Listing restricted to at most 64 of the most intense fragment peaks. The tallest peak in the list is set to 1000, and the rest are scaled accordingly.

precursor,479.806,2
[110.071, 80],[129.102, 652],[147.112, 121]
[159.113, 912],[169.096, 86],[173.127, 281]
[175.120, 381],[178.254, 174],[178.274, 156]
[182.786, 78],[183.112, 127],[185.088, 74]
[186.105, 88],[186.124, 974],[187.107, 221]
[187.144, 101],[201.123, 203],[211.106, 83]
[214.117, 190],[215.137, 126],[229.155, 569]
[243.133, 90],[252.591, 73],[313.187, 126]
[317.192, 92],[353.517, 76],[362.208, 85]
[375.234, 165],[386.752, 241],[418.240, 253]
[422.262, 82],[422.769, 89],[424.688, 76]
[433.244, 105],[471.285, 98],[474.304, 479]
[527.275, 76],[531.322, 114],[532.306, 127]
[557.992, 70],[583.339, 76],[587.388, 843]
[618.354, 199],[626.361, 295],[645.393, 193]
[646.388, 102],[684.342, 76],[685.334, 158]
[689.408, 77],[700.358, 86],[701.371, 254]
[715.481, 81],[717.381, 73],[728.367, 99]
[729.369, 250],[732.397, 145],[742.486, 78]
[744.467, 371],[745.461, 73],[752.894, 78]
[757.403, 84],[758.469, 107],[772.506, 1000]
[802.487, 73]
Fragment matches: 159.113 [a2], 169.096 [b2-H2O], 175.120 [y1], 187.107 [b2], 375.234 [y3], 386.752 [y7++], 471.285 [prec-NH3++], 474.304 [y4], 587.388 [y5], 715.481 [y6], 772.506 [y7]
Matches:
- SVGKLVTVR | 0.99
Modifications: none | Molecular formula: C42H79N13O12 | Calculated mass: 957.5971 Da | Intensity explained: 34% | Bonds covered: 6 of 8 | Protein match: DNA replication licensing factor MCM7 (MCM7, P33993) | Location: 156-164 | Order not fixed by the main ion series: S1-V2, T7-V8

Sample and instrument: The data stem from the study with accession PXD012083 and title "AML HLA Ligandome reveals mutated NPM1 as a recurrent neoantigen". Biological source: Homo sapiens. Experimental condition: clinical group: acute myeloid leukemia; extract: HLA-bound peptides (immunoprecipitation). The experiment did not involve protease digestion of the sample. The peptide ions were fragmented by HCD.